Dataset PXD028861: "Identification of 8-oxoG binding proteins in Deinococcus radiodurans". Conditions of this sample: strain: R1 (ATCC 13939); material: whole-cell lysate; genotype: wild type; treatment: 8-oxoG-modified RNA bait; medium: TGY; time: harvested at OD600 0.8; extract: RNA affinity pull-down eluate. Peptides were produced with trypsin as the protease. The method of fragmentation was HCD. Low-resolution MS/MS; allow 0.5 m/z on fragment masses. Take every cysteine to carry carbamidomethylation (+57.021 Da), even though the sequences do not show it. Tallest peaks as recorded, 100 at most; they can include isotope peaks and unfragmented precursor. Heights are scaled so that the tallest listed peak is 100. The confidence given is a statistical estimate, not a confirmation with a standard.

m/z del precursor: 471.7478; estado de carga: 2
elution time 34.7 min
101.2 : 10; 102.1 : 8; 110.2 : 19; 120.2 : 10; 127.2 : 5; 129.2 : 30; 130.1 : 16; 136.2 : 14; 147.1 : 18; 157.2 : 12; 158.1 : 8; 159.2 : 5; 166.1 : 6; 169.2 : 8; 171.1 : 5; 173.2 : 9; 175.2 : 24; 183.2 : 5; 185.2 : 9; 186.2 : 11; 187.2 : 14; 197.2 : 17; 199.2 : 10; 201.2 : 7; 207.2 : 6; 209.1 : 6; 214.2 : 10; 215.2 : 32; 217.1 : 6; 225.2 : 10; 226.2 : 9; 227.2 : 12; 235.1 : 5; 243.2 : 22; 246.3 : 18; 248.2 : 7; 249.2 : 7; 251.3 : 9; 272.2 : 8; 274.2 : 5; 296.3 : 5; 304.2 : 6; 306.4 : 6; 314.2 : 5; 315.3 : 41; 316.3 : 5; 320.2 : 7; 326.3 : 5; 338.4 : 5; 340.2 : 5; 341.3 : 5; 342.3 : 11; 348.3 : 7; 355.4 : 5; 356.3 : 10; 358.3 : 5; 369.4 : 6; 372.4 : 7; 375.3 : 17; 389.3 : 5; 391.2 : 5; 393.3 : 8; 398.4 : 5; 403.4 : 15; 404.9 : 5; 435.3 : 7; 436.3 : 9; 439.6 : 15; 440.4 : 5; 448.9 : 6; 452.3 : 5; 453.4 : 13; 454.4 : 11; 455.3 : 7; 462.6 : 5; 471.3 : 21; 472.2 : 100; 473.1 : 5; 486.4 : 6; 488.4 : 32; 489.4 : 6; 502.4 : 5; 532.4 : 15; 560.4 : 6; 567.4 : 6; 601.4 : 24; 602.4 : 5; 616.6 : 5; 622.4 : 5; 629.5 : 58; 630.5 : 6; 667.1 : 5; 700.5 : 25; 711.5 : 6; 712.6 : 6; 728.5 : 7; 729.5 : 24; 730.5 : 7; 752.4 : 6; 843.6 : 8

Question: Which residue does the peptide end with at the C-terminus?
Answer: R (arginine).

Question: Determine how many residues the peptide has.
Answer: It has 8 residues.

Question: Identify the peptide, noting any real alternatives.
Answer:
1. ELAPEVER | secure, 99%

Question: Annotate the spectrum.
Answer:
m/z 629.5: y5
m/z 315.3: y5 2+
m/z 215.2: a2
m/z 700.5: y6
m/z 175.2: y1
m/z 243.2: b2
m/z 403.4: y3
m/z 532.4: y4
m/z 157.2: y1-H2O
m/z 225.2: b2-H2O
m/z 393.3: b4-H2O
m/z 630.5: y5 isotope
m/z 304.2: y2
m/z 296.3: b3-H2O
m/z 314.2: b3

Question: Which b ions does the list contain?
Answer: b2 and b3.

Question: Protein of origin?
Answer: Glycerophosphoryl diester phosphodiesterase, putative (DR_0542, Q9RWX3), residues 134 to 141.